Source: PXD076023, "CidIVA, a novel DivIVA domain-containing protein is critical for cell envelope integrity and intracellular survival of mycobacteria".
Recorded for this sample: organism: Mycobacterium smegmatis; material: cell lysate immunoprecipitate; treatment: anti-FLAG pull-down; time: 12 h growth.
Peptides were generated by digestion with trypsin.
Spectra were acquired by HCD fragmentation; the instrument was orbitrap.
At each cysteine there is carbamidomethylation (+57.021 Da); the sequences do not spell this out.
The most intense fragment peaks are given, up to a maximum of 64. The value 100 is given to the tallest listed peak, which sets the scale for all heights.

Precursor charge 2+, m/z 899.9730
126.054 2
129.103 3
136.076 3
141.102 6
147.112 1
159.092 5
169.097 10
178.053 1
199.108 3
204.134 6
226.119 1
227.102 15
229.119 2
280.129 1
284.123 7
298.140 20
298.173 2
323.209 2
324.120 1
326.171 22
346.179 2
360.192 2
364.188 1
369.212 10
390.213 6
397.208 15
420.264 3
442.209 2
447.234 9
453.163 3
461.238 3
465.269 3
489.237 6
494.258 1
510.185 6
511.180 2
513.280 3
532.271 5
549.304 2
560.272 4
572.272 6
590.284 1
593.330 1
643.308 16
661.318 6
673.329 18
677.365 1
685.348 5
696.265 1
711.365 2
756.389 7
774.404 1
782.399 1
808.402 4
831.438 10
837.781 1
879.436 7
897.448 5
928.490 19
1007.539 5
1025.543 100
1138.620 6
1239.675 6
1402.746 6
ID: APQ(+0.98)VYTIPPPKEQMAK
Probability correct: 99%
Elemental formula: C82H131N19O24S
Precursor error: -1.1 ppm
Explained intensity: 72%
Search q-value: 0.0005
Precursor neutral mass: 1797.931 Da
Order not fixed by the main ion series: A1-P2, P10-A15
Fragment annotation: y9 = 1025.54, internal-PQ(+0.98)V = 326.17, b3 = 298.14, y8 = 928.49, b6-H2O = 643.31, internal-PQ(+0.98) = 227.10, b4 = 397.21, b2 = 169.10, a4 = 369.21, y7 = 831.44, b7-H2O = 756.39, internal-PQ(+0.98)VY = 489.24, y11 = 1239.68, y12 = 1402.75, a2 = 141.10, y10 = 1138.62, b6 = 661.32, y9-H2O = 1007.54, b5 = 560.27, internal-PQ(+0.98)-CO = 199.11, y1-H2O = 129.10, imm Y = 136.08, y9²⁺ = 513.28, internal-PPPKE = 549.30, internal-Q(+0.98)V = 229.12, internal-PPK = 323.21, internal-PPPKEQ = 677.37, y1 = 147.11, b3-H2O = 280.13, b7 = 774.40, internal-VYT = 364.19, internal-PQ(+0.98)VYT = 590.28, b14-H2O²⁺ = 782.40